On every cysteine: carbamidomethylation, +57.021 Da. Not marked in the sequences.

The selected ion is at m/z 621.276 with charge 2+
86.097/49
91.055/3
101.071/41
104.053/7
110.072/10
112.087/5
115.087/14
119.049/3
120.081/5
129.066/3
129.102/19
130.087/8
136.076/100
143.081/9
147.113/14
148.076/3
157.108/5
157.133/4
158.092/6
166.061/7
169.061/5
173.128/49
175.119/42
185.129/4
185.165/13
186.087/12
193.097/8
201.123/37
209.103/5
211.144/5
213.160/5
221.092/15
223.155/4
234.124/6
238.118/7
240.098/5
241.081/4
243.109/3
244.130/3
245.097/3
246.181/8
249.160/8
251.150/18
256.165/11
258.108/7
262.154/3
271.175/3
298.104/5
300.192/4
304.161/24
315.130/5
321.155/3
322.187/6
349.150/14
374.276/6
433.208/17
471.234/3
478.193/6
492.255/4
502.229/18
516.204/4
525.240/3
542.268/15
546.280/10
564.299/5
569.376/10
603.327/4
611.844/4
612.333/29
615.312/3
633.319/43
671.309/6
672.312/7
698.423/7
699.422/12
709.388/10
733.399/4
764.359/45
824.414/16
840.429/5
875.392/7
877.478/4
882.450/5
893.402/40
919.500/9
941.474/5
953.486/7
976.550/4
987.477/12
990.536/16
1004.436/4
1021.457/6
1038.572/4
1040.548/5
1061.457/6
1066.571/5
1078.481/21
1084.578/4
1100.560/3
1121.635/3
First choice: YGQEMSIEER, probability 99%
Modifications: none; Calculated monoisotopic mass: 1240.5394 Da; Explained intensity: 56%; Bonds covered: 7 of 9; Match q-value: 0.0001; Protein's organism: Moorella thermoacetica; Precursor neutral mass: 1240.537 Da
Assignments:
ion	m/z
imm. L/I	86.097
imm. Q	101.071
imm. M	104.053
imm. R-NH3	112.087
imm. Y	136.076
y1-H2O	157.108
y1-NH3	158.092
internal SI-CO	173.128
y1	175.119
internal GQ	186.087
a2	193.097
internal SI	201.123
b2	221.092
internal QE-H2O	240.098
internal QE	258.108
y2	304.161
internal GQE	315.130
a3	321.155
b3	349.150
b4	478.193
y8-H2O^2	502.229
y5-H2O	615.312
y5	633.319
y6	764.359
y7-H2O	875.392
y7	893.402
y8-NH3	1004.436
y8	1021.457
y9-NH3	1061.457
y9	1078.481
Further peaks fit a co-eluting peptide: AALYDYGDKVK [z=2] - b2 143.081, y1 147.113, y2 246.181, b3 256.165, y3 374.276, y6 709.388, y7 824.414, y8 987.477, y9 1100.560

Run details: Sample organism: Moorella thermoacetica ATCC 39073. The study asks how sporulation temperature affects the structure and protein composition of Moorella thermoacetica spores. Spores were produced at the optimal (55 °C) or low-limit (45 °C) temperature, and total spore protein extracts were compared by label-free shotgun proteomics on three biological replicates per temperature. Digestion protease: trypsin. Spectra from Exactive Plus, fragmentation method HCD.